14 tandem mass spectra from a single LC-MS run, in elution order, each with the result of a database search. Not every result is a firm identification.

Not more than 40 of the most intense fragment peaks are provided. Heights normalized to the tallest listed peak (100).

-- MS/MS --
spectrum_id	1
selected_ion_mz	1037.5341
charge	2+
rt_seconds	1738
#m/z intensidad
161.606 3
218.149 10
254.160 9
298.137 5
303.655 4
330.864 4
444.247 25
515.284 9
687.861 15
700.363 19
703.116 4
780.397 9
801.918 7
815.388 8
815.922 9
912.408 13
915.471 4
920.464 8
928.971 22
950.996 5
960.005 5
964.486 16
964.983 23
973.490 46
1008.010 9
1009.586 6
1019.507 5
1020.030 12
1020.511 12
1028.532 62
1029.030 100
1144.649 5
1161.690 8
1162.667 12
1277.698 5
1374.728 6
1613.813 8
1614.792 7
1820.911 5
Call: RPLRPQVVTDD[-18.0106]DGQAPEAK [25%] / RPLRPQVVTDDD[-18.0106]GQAPEAK [15%]
Same sequence; the site is what is uncertain.
Measured neutral mass: 2073.054 Da
Marked peaks under the best match:
218.149,y2
254.160,b2
298.137,int(APE)
444.247,y4
515.284,y5
687.861,b12^2
700.363,y7
780.397,b14^2
815.388,y8
815.922,b15^2
912.408,y9
920.464,b17-NH3^2
928.971,b17^2
964.486,b18^2
964.983,b18^2 13C
1028.532,precursor-H2O^2
1029.030,precursor-NH3^2
1144.649,b10-H2O
1162.667,b10
1374.728,b12
1613.813,b15-NH3
1820.911,y17

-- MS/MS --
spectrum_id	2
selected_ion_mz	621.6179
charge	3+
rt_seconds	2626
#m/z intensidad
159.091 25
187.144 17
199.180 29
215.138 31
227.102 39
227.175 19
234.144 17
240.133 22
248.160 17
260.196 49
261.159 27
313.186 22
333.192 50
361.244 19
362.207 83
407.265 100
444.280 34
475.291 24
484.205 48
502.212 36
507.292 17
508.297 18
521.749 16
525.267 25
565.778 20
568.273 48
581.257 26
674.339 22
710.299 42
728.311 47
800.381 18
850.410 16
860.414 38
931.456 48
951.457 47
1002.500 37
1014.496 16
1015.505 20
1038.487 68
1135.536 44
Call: EKEDPEPSTD[-18.0106]GTYVWK [25%] / EKEDPEPSTDGT[-18.0106]YVWK [10%]
Same sequence; the site is what is uncertain.
Measured neutral mass: 1861.832 Da
Marked peaks under the best match:
159.091,immonium W
240.133,b2-H2O
333.192,y2
484.205,b4-H2O
502.212,b4
568.273,y10^2
581.257,b5-H2O
710.299,b6-H2O
728.311,b6
850.410,y7
951.457,y8
1038.487,y9
1135.536,y10

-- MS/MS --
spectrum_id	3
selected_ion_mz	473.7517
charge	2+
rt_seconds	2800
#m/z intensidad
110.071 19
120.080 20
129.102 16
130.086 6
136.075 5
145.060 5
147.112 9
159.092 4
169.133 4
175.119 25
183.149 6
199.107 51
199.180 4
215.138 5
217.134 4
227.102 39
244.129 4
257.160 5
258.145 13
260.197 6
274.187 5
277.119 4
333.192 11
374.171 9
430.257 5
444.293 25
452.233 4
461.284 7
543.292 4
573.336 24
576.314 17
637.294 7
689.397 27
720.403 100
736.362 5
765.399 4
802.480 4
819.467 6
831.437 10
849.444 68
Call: PEFEAVVR [99%]
Mods: none
Formula: C43H67N11O13
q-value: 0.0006
Measured neutral mass: 945.489 Da
Marked peaks:
120.080,immonium F
175.119,y1
199.107,a2
227.102,b2
257.160,y2-NH3
274.187,y2
277.119,int(EF)
374.171,b3
444.293,y4
573.336,y5
720.403,y6
831.437,y7-H2O
849.444,y7

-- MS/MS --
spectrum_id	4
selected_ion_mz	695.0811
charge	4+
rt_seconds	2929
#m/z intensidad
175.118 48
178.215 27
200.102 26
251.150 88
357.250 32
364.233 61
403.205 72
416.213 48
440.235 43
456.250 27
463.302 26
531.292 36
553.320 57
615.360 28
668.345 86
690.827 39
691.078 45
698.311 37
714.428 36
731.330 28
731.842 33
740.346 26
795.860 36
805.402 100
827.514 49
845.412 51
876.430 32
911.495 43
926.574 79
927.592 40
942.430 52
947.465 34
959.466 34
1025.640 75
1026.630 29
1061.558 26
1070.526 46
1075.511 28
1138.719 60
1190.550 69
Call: unassigned
Measured neutral mass: 2776.295 Da

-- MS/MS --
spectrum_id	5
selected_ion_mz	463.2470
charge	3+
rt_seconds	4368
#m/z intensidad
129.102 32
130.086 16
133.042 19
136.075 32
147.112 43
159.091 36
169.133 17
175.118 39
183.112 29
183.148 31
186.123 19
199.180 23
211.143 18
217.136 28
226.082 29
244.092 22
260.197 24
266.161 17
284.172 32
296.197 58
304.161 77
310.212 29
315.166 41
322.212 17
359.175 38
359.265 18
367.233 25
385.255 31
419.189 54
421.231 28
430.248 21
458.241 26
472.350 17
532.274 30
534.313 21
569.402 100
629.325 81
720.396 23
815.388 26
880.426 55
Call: LLD[-18.0106]IAC[+57.0215]WIHHK [85%]
Mods: dehydration on D3 and carbamidomethylation on C6
Formula: C65H98N18O14S
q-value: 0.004
Measured neutral mass: 1386.719 Da
Marked peaks:
129.102,y1-H2O
130.086,y1-NH3
133.042,immonium C(cam)
147.112,y1
159.091,immonium W
199.180,a2
266.161,y2-H2O
284.172,y2
296.197,a3
421.231,y3
534.313,y4
720.396,y5
880.426,y6

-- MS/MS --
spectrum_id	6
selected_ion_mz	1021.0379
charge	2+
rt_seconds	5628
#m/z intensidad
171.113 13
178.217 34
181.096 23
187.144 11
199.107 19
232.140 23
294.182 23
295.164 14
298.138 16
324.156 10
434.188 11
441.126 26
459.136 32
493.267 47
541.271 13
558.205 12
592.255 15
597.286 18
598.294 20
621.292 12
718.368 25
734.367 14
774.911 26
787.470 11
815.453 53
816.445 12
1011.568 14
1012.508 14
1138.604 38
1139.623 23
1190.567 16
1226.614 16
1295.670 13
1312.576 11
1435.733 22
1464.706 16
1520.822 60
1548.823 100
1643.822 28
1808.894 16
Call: RPPPAPAQPPEPEALPTIY [90%]
Mods: none
Formula: C95H145N23O27
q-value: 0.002
Measured neutral mass: 2040.061 Da
Marked peaks:
295.164,y2
298.138,int(PEA)
324.156,int(PPE)
493.267,y4
621.292,int(PPEPEA)
718.368,b14^2
774.911,b15^2
815.453,b8
1138.604,b11
1226.614,y11
1435.733,b14
1520.822,a15
1548.823,b15

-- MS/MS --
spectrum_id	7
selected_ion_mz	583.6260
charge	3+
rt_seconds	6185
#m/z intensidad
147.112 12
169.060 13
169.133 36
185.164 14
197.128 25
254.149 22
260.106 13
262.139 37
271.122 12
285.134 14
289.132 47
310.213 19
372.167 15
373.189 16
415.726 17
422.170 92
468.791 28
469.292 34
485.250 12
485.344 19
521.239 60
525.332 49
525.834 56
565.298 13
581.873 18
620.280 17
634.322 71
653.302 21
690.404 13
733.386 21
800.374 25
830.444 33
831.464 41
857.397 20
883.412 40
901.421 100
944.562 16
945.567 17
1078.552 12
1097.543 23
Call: EGISFHFTPVLVC[+57.0215]KD [99%]
Mods: carbamidomethylation on C13
Formula: C80H121N19O23S
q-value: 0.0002
Measured neutral mass: 1747.856 Da
Marked peaks:
169.060,b2-H2O
169.133,int(PV-CO)
197.128,int(PV)
260.106,int(VC[+57.0215])
262.139,y2
285.134,int(FH)
289.132,int(C[+57.0215]K)
310.213,int(PVL)
372.167,int(SFH)
373.189,int(LVC[+57.0215])
415.726,y7^2
422.170,y3
485.250,int(ISFH)
521.239,y4
634.322,y5
653.302,b6-H2O
733.386,y6
800.374,b7-H2O
830.444,y7
901.421,b8-H2O
1078.552,y9
1097.543,b10-H2O

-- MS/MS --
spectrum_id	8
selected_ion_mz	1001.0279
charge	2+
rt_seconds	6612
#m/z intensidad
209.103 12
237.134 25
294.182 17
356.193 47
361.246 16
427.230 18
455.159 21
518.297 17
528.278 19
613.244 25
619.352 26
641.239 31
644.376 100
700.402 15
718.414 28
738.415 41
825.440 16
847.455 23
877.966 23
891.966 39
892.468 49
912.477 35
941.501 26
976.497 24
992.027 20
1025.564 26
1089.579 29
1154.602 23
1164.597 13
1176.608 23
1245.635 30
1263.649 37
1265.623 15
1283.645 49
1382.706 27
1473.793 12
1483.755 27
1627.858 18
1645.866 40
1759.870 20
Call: KLFETVEELSSPLTAHVT [99%]
Mods: none
Formula: C90H145N21O30
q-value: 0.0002
Measured neutral mass: 2000.041 Da
Marked peaks:
209.103,int(AH)
237.134,int(HV)
356.193,y3
427.230,y4
518.297,b4
528.278,y5
619.352,int(PLTAHV)
700.402,b6-H2O
718.414,b6
738.415,y7
825.440,y8
847.455,b7
891.966,b16^2
892.468,b16^2 13C
912.477,y9
941.501,b17^2
976.497,b8
992.027,precursor-H2O^2
1025.564,y10
1089.579,b9
1154.602,y11
1176.608,b10
1245.635,b11-H2O
1263.649,b11
1283.645,y12
1382.706,y13
1473.793,b13
1483.755,y14
1627.858,b15-H2O
1645.866,b15
1759.870,y16

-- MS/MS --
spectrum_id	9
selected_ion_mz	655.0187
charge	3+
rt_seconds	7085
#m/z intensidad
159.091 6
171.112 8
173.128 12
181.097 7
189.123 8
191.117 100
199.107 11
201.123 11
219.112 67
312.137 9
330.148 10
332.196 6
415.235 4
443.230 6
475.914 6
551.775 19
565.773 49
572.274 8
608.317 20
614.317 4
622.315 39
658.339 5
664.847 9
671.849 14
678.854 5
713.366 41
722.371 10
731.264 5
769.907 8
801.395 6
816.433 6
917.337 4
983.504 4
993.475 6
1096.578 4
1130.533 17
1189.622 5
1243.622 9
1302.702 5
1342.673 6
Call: AFLPTMLEINHGHIVTVA [80%]
Measured neutral mass: 1962.034 Da
Marked peaks:
171.112,y2-H2O
189.123,y2
191.117,a2
219.112,b2
312.137,int(PTM-H2O)
330.148,int(PTM)
332.196,b3
443.230,int(LPTM)
572.274,int(PTMLE)
722.371,b13-H2O^2
816.433,y15^2
1189.622,y11
1302.702,y12

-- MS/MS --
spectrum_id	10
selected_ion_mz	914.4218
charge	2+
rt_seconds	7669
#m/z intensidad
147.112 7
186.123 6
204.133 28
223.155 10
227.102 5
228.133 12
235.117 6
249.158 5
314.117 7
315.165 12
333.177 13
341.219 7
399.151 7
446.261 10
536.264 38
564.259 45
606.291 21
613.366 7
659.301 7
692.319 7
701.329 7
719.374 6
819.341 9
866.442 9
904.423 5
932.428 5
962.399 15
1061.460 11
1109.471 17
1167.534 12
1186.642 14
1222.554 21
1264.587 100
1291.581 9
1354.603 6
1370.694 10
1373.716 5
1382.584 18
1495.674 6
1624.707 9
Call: C[+39.9949]GIIHPGEDFLC[+57.0215]LEGK [65%] / C[+39.9949]GILHPGEDFLC[+57.0215]LEGK [10%]
Mass alone cannot separate the I and L versions.
Measured neutral mass: 1826.829 Da
Marked peaks under the best match:
147.112,y1
186.123,y2-H2O
204.133,y2
235.117,int(HP)
314.117,b3
315.165,y3-H2O
333.177,y3
399.151,int(PGED)
446.261,y4
536.264,a5
564.259,b5
606.291,y5
659.301,int(PGEDFL)
692.319,y12-H2O^2
701.329,y12^2
719.374,y6
866.442,y7
962.399,b9
1109.471,b10
1167.534,y10
1222.554,b11
1264.587,y11
1382.584,b12
1495.674,b13
1624.707,b14

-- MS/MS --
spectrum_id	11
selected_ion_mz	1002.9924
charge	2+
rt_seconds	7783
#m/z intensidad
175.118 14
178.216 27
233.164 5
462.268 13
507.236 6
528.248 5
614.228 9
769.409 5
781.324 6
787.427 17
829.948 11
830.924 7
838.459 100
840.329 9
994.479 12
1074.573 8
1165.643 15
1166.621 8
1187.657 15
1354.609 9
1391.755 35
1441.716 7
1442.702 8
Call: C[+57.0215]ADQ[-17.0265]RPESSLLNLISYR [30%]
Measured neutral mass: 2003.970 Da
Marked peaks:
175.118,y1
614.228,b5
829.948,y14^2
840.329,b7
994.479,precursor-NH3^2
1165.643,y10
1354.609,b12
1391.755,y12

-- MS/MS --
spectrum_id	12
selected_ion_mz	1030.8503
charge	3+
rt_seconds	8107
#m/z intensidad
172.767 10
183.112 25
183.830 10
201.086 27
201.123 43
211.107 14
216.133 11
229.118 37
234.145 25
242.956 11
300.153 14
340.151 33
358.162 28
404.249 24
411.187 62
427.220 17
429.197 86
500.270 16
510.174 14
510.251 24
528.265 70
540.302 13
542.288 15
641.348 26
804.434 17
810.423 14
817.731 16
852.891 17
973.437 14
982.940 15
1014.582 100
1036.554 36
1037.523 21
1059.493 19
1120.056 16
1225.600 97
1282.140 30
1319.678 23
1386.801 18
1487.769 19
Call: EVEAVIPDHC[+57.0215]IFASNTSALPISEIAAVSK with a sodium ion in place of a proton (+21.982 Da) (unlocalised) [40%]
Measured neutral mass: 3089.529 Da
Marked peaks:
201.086,int(EA)
201.123,a2
211.107,b2-H2O
216.133,y2-H2O
229.118,b2
234.145,y2
300.153,int(VEA)
340.151,b3-H2O
358.162,b3
404.249,y4
411.187,b4-H2O
427.220,int(PISE)
429.197,b4
500.270,a5
510.251,b5-H2O
528.265,b5
540.302,int(PISEI)
641.348,b6
852.891,b15^2
973.437,b18-H2O^2
1014.582,y10
1225.600,y23^2
1282.140,y24^2

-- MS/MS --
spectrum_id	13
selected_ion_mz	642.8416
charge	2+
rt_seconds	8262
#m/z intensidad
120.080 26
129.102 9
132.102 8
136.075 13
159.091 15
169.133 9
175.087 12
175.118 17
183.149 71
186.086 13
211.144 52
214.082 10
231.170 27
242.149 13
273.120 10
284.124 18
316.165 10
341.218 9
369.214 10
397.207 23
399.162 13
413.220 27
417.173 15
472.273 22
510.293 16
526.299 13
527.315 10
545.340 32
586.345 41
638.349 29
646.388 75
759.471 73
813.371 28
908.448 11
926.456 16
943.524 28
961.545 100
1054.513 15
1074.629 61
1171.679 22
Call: GSSGQPADLLQVL [90%]
Mods: none
Formula: C55H93N15O20
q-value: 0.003
Measured neutral mass: 1283.669 Da
Marked peaks:
132.102,y1
214.082,b3-H2O
231.170,y2
341.218,y3-H2O
399.162,b5-H2O
417.173,b5
813.371,b9
908.448,b10-H2O
926.456,b10
1054.513,b11

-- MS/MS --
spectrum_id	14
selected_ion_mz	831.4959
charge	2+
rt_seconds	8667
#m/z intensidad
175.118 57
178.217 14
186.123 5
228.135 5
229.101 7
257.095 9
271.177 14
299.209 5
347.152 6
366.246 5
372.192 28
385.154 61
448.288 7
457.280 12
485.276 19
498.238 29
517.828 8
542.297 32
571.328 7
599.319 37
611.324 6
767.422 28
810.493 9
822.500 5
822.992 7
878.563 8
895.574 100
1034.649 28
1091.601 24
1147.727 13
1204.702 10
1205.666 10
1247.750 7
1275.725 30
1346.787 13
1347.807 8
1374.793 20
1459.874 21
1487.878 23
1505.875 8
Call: C[+39.9949]LQLLRPGGILAVLR [75%]
Measured neutral mass: 1660.977 Da
Marked peaks:
175.118,y1
228.135,int(GGI)
229.101,a2
257.095,b2
271.177,y2-NH3
385.154,b3
448.288,y9^2
498.238,b4
517.828,y10-NH3^2
611.324,b5
767.422,b6
822.500,precursor-H2O^2
822.992,precursor-NH3^2
895.574,y9
1034.649,y10-NH3
1091.601,b10
1147.727,y11-NH3
1275.725,b12
1374.793,b13
1459.874,a14
1487.878,b14

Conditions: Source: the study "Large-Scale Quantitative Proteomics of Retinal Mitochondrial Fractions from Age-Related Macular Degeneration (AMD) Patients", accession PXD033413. Source organism: Homo sapiens. Conditions of this sample: material: retinal pigment epithelium, organelle-enriched fraction; clinical group: early AMD (Minnesota Grading System stage 2). Peptides were produced with trypsin as the protease. The mass spectrometer used for acquisition was Orbitrap Fusion Lumos.